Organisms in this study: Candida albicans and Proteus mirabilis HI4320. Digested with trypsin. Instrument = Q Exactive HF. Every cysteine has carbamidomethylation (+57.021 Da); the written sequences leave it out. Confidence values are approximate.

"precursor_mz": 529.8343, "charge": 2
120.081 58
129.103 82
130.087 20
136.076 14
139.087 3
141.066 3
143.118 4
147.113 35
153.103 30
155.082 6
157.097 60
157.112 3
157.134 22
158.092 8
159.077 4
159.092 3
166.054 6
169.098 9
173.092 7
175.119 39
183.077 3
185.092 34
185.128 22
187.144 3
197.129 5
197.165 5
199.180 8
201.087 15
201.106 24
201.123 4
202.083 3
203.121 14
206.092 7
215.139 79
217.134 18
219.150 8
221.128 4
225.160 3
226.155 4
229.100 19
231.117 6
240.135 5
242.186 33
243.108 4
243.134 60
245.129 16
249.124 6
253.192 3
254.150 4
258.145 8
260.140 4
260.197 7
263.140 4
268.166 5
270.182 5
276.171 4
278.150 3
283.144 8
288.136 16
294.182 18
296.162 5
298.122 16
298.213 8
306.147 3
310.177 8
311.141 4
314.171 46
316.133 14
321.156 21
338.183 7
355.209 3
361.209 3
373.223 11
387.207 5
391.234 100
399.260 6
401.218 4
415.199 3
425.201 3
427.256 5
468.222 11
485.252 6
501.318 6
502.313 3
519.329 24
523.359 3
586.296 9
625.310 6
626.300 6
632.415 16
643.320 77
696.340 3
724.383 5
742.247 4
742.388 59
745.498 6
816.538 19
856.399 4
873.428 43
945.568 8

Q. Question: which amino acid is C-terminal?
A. Lysine (K)

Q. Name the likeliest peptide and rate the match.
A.
  IEAIIKPFK: 0.99

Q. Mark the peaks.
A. 120.081 imm(F) | 129.103 y1-H2O | 130.087 y1-NH3 | 147.113 y1 | 215.139 a2 | 243.134 b2 | 276.171 y2-H2O | 294.182 y2 | 296.162 b3-H2O | 298.213 internal-AII | 314.171 b3 | 373.223 y3-H2O | 391.234 y3 | 399.260 a4 | 427.256 b4 | 501.318 y4-H2O | 519.329 y4 | 632.415 y5 | 745.498 y6 | 816.538 y7
Likely co-fragmented peptide: SPMVGTFYR [z=2] - 175.119 y1 | 185.092 b2 | 316.133 b3 | 338.183 y2 | 415.199 b4 | 485.252 y3 | 586.296 y4 | 643.320 y5 | 742.388 y6 | 873.428 y7